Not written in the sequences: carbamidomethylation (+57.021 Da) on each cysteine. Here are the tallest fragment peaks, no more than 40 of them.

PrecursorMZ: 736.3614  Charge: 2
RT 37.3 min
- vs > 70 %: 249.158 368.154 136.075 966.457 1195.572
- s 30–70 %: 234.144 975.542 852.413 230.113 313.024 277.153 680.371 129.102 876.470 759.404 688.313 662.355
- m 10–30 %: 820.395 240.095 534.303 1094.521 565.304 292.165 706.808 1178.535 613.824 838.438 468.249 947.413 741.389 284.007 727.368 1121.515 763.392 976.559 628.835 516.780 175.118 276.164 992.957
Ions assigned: a2 = 249.158 | Imm-Y = 136.075 | y8 = 966.457 | y10 = 1195.572 | y7 = 852.413 | internal TQ = 230.113 | b2 = 277.153 | y5 = 680.371 | y5-H2O = 662.355 | y9 = 1094.521 | b10-H2O = 1178.535 | y2 = 276.164
Rank 1: YITQNGDYQLRT
Match probability: 0.99
Chemical formula: C64H98N18O22
Monoisotopic mass: 1470.7103 Da
Explained intensity: 47%
Bonds covered: 6 of 11
Source protein: AP-1 complex subunit mu-1 (AP1M1, Q9BXS5)
Location: 411-422
Species: Homo sapiens
Neutral mass: 1470.708 Da
Order not fixed by the main ion series: Y1-I2, G6-D7, Y8-L10, R11-T12

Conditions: The sample material stems from Homo sapiens. The fragmentation method was HCD.